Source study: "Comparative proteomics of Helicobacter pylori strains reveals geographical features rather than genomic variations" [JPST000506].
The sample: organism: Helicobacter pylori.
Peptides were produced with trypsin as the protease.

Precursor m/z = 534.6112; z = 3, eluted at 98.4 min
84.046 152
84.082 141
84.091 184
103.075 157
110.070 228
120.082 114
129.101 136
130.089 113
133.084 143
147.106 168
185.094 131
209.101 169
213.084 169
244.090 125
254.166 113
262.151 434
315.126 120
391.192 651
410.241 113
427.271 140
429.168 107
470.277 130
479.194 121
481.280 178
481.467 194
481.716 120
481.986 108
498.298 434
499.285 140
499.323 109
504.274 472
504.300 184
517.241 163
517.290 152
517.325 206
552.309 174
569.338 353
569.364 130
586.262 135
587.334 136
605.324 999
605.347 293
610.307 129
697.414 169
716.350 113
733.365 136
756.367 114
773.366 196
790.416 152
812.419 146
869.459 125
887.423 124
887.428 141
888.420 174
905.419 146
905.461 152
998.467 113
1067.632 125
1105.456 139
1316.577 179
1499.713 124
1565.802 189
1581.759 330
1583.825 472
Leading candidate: KAVQAAQDGQTLESR
Est. probability: 0.99
Elemental formula: C65H112N22O25
Theoretical neutral mass: 1600.8169 Da
Precursor error: -3.2 ppm
Bond coverage: 10 of 14
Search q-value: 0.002
Peptide ends: one end was not made by the enzyme
Order taken from the database: K1-Q4, S14-R15
Ion assignments: y5 (605.324); y3 (391.192); y4 (504.274); y2 (262.151); b5 (498.298); b6 (569.338); y7-NH3 (773.366); b5-NH3 (481.280); b6-NH3 (552.309); y8-NH3 (888.420); b7 (697.414); y9^2 (517.241); E-H2O immonium (84.046); y7 (790.416); b8 (812.419); y8 (905.419); K-NH3 immonium (84.082); b4 (427.271); y5-H2O (587.334); y6 (733.365); int(QD) (244.090); b9 (869.459); y8-H2O (887.423); int(AQD) (315.126); b4-NH3 (410.241); y6-NH3 (716.350); int(QDGQ) (429.168)